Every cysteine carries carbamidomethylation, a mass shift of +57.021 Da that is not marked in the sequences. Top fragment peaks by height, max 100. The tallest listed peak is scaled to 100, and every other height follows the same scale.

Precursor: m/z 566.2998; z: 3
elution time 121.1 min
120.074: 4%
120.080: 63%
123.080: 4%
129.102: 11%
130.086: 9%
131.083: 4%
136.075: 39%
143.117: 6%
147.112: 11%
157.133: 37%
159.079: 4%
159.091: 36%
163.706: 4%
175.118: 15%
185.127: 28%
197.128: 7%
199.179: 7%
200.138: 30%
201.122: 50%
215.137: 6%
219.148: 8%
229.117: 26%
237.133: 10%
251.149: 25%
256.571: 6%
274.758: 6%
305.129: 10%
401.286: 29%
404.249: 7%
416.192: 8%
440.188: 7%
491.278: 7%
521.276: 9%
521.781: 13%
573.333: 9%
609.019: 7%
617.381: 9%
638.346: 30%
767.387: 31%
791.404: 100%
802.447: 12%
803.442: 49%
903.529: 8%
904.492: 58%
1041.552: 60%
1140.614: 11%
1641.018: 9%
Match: LAEGWVHLSMGDILR
Match probability: 0.99
Calculated mass: 1695.8767 Da; Intensity explained: 54%; Backbone bonds with an ion: 8 of 14; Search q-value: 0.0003; From protein: Adk (MEDL_29459, A0A8S3S612); Organism: Mytilus edulis; Precursor neutral mass: 1695.878 Da; Order not fixed by the main ion series: L1-A2, E3-W5, S9-M10, G11-D12
Fragment ions:
175.118 y1 +R
401.286 y3 +IL
573.333 y5 +GD
791.404 y7 +SM
904.492 y8 +L
1041.552 y9 +H
521.276 y9++
1140.614 y10 +V
185.127 b2 +LA
157.133 a2
201.122 LS internal
229.117 DI internal
237.133 VH internal
251.149 HL internal
159.091 Imm-W

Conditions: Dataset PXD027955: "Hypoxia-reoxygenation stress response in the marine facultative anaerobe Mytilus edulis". The sample originates from Mytilus edulis. Recorded for this sample: material: digestive gland mitochondria; extract: phosphoprotein enrichment; treatment: hypoxia-reoxygenation (10 min anoxia, 15 min reoxygenation). Protein cleavage by trypsin. MS used: Q Exactive.